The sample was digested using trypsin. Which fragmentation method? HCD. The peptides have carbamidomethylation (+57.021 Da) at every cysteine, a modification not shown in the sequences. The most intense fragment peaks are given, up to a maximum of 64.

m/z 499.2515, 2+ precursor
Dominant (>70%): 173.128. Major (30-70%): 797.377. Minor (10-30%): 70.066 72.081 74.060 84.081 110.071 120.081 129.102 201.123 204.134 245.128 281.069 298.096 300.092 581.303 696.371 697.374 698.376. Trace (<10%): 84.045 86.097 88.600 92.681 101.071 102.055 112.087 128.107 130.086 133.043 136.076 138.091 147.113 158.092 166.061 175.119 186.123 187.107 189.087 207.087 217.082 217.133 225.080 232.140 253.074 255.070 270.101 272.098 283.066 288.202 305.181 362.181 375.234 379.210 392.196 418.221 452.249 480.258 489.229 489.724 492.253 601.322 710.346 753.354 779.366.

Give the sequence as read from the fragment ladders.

Precursor m/z = 499.2515, charge = 2+, neutral mass = 996.488 Da.

With water plus a proton (19.018) as the starting point, the y ladder from the C-terminus reads:
y1 175.119: +156.101 = R
y2 232.140: +57.021 = G
y3 379.210: +147.070 = F
y4 480.258: +101.048 = T
y5 581.303: +101.045 = T
y6 710.346: +129.043 = E
y7 797.377: +87.031 = S
From the last y ion to the whole peptide (MH+): 200.12 = tentatively L/I + S, or T + V, order unknown

These singly charged ions give only part of the sequence: [200.12 Da]SETTFGR.

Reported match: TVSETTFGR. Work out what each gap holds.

TV weighs 200.116, for the gap of 200.12.
Whole peptide: calculated 996.488 Da, measured 996.488.

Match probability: 99%
Peak assignments:
- a2, 173.128
- y7, 797.377
- b2, 201.123
- V immonium, 72.081
- a1, 74.060
- y5, 581.303
- F immonium, 120.081
- y1, 175.119
- internal SE, 217.082
- y6, 710.346
- y4, 480.258
- internal SE-CO, 189.087
- E-H2O immonium, 84.045
- y3, 379.210
- y7-H2O, 779.366
- y3-NH3, 362.181
- y1-NH3, 158.092
- E immonium, 102.055
- y2, 232.140
- internal VS, 187.107
- R-NH3 immonium, 112.087